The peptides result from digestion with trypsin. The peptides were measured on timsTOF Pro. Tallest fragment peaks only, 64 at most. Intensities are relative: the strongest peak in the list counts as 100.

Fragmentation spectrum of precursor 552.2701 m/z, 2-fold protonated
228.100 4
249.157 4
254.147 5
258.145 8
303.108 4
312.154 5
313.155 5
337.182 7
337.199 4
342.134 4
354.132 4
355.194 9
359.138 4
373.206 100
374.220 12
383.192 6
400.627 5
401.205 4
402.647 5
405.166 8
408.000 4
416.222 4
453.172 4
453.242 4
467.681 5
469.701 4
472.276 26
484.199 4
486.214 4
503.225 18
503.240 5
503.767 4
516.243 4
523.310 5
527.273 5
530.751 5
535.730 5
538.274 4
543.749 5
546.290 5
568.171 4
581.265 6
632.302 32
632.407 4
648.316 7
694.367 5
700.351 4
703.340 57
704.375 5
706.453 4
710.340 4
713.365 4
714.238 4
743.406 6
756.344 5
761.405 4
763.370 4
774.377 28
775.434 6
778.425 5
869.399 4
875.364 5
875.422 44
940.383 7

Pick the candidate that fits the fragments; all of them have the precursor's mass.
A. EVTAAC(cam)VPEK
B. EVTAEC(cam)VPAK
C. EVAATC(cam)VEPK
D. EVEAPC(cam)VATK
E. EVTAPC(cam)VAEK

A, that is, EVTAAC(cam)VPEK. How many b and y ions does each candidate match? 7 for A, 4 for B, 4 for C, 1 for D and 4 for E.

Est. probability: 0.99
Fragment ions:
258.15 y2-H2O
303.11 int(AAC(cam))
312.15 b3-H2O
355.19 y3-H2O
373.21 y3
383.19 b4-H2O
401.21 b4
472.28 y4
632.30 y5
703.34 y6
774.38 y7
875.42 y8